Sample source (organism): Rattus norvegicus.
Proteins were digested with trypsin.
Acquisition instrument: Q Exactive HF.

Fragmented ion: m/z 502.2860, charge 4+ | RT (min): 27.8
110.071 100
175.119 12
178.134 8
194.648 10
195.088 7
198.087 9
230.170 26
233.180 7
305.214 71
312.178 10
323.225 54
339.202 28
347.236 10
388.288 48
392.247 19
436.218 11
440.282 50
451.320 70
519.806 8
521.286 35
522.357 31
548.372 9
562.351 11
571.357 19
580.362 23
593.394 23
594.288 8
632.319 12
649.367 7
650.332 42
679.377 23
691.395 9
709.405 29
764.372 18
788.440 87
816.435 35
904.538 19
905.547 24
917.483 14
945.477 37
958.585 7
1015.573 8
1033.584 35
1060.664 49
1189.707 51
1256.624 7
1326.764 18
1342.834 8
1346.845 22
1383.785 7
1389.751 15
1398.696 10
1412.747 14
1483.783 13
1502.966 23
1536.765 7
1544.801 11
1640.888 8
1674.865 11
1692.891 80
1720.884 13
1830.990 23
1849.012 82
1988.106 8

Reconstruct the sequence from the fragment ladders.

The neutral mass is 2005.115 Da for the 4+ precursor at m/z 502.2860.

y series, read from the C-terminus, starting from water plus a proton (19.018):
y1 451.320: +432.302 = K(+304.21)
y2 580.362: +129.042 = E
y3 709.405: +129.043 = E
Intact peptide (MH+) less the final y ion: 1296.72 = a gap (residues unknown)

b series, read from the N-terminus, starting from a proton (1.007):
b1 392.247: +391.240 = S with the terminal +304.21
b2 521.286: +129.039 = E
b3 650.332: +129.046 = E
b4 764.372: +114.040 = N

From b 764.372, y 709.405 and the neutral mass: 533.35 = a gap that fits K(+304.21) + T (order open)

Putting the steps together: [TMTpro]-SEEN[533.35 Da]EEK[TMTpro]. This is not a full sequence.

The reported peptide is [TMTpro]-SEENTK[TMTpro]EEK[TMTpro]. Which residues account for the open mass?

The gap of 533.35 is TK[TMTpro], calculated 533.350.
The peptide's calculated mass is 2005.115 Da.

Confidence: 99%
Peak labels: 305.21 = intact tag; 451.32 = y1; 650.33 = b3; 521.29 = b2; 709.41 = y3; 580.36 = y2; 392.25 = b1; 571.36 = y4^2; 764.37 = b4; 632.32 = b3-H2O; 562.35 = y2-H2O; 691.40 = y3-H2O; 649.37 = b6^2